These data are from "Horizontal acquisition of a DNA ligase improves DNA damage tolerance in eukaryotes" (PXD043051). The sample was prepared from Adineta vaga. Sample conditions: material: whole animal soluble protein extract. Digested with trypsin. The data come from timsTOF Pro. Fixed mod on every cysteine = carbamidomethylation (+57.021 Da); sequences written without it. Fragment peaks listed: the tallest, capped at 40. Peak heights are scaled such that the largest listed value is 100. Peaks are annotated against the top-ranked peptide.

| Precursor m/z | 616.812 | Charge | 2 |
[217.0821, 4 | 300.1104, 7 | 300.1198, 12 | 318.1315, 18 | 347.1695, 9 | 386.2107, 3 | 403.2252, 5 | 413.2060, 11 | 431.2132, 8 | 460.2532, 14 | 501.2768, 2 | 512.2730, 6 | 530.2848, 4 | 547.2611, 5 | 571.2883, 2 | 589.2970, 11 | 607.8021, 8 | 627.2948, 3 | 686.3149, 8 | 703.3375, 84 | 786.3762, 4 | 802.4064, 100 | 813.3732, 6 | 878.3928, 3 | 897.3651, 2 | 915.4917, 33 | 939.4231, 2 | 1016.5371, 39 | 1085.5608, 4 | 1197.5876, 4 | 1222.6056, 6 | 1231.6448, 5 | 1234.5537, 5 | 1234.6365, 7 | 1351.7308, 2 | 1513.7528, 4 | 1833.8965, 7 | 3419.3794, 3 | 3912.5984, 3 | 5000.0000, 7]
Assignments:
m/z 802.4064: y7
m/z 703.3375: y6
m/z 1016.5371: y9
m/z 915.4917: y8
m/z 318.1315: b3
m/z 460.2532: y4
m/z 300.1198: b3-H2O
m/z 413.2060: b4-H2O
m/z 589.2970: y5
m/z 347.1695: y3
m/z 686.3149: y6-NH3
m/z 607.8021: prec-H2O²⁺
m/z 431.2132: b4
m/z 512.2730: b5-H2O
m/z 530.2848: b5
m/z 217.0821: b2
m/z 627.2948: b6-NH3
m/z 571.2883: y5-H2O
Suggested sequence: SETIVNELGDR
Posterior probability: 99%
Chemical formula: C50H85N15O21
Calculated mass: 1231.6044 Da
Intensity explained: 80%
Cleavages seen: 7 of 10
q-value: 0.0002
Measured neutral mass: 1231.609 Da
Residues whose order the peaks leave open: S1-E2, G9-R11